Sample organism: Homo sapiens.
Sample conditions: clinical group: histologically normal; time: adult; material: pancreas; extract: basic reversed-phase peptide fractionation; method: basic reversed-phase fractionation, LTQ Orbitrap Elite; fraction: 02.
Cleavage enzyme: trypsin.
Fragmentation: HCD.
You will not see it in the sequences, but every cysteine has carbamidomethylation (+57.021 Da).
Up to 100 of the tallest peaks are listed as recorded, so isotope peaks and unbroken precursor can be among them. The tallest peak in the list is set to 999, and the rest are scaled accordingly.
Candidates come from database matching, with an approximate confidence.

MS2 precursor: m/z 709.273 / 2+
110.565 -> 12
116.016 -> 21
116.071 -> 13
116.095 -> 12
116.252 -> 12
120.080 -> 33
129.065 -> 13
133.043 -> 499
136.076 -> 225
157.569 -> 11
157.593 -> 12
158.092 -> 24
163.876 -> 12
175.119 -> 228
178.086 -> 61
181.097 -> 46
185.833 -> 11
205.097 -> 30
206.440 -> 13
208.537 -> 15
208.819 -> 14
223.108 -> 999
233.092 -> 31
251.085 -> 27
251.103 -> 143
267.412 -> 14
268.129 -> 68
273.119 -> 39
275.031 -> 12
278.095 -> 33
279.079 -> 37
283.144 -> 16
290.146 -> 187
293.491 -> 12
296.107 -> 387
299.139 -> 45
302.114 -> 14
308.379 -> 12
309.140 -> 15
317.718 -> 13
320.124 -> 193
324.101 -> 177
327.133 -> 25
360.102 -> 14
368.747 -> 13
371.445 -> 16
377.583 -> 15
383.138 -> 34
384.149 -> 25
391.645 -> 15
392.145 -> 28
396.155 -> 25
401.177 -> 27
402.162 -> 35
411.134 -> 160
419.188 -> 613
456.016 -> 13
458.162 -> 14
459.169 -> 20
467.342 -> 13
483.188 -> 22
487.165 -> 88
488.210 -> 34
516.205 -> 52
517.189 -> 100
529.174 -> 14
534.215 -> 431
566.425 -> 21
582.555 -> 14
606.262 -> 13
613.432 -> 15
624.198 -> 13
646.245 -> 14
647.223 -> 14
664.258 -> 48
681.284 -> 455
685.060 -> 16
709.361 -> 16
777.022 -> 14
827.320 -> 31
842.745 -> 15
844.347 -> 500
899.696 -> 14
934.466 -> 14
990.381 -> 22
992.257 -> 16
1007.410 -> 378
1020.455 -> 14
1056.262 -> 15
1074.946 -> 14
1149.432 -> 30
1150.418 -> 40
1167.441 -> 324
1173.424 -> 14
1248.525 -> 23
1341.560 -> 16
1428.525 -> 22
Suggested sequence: SYCYYFN[Deamidated]EDR
Conf.: confident
Monoisotopic mass: 1416.5292 Da
Protein's organism: Homo sapiens
Neutral mass: 1416.531 Da
Residues whose order the peaks leave open: S1-Y2
Matched peaks: [(223.11, "a2"), (419.19, "y3"), (844.35, "y6"), (133.04, "imm. C(cam)"), (681.28, "y5"), (534.22, "y4"), (296.11, "int(YC-CO)"), (1007.41, "y7"), (1167.44, "y8"), (175.12, "y1"), (136.08, "imm. Y"), (290.15, "y2"), (324.10, "int(YC)"), (411.13, "b3"), (251.10, "b2"), (517.19, "y4-NH3"), (487.17, "int(YCY)"), (516.21, "y4-H2O"), (664.26, "y5-NH3"), (299.14, "int(YY-CO)"), (1150.42, "y8-NH3"), (273.12, "y2-NH3"), (402.16, "y3-NH3"), (383.14, "a3"), (120.08, "imm. F"), (233.09, "b2-H2O"), (827.32, "y6-NH3"), (1149.43, "y8-H2O"), (392.15, "int(FN[Deamidated]E)"), (401.18, "y3-H2O"), (327.13, "int(YY)"), (158.09, "y1-NH3"), (990.38, "y7-NH3"), (360.10, "int(N[Deamidated]ED)")]